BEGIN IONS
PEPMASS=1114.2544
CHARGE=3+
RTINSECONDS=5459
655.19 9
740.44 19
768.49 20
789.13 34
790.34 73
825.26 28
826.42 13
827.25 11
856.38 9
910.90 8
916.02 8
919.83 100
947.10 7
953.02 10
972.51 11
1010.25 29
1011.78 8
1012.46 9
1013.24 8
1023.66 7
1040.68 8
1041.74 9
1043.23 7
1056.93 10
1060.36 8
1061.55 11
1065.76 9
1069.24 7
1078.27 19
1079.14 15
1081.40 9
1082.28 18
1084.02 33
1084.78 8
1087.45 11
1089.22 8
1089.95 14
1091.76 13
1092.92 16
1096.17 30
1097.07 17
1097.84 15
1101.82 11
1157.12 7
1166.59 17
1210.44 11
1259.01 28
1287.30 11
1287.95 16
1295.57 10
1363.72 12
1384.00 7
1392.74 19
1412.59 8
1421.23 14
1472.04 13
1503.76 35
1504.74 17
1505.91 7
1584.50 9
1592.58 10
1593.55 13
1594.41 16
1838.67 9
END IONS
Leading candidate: (+229.16)-GLTGPIGPP(+15.99)GPAGANGEK(+229.16)GEVGPP(+15.99)GPAGSAGAR (speculative)
Peaks accounted for: {"655.19": "b5", "740.44": "a6", "768.49": "b6", "825.26": "b7", "826.42": "b7+i", "856.38": "y10", "910.90": "y18-H2O(2+)", "919.83": "y18(2+)", "1010.25": "y12", "1012.46": "y20(2+)", "1023.66": "b18(2+)", "1043.23": "b19-H2O(2+)", "1157.12": "b21-H2O(2+)", "1166.59": "b21(2+)", "1210.44": "y25(2+)", "1259.01": "y26(2+)", "1287.30": "y27(2+)", "1295.57": "y15", "1421.23": "y30(2+)", "1838.67": "y18"}

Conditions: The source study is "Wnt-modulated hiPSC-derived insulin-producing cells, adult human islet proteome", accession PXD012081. The sample is from Homo sapiens. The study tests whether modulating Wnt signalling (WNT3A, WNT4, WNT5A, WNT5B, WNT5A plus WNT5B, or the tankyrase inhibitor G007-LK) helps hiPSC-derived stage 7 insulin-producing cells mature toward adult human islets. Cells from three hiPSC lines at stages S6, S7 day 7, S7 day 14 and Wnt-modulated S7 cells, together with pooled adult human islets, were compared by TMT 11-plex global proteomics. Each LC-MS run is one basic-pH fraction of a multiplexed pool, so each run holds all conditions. Experimental condition: run type: fraction series; material: hiPSC-derived pancreatic endocrine cells and adult pancreatic islets (mixed in TMT pool); extract: basic pH reversed-phase peptide fraction. The sample was digested using trypsin. The instrument in this experiment was Orbitrap Fusion; ions were fragmented by CID. Fragment masses are of low resolution, good to about 0.5 m/z.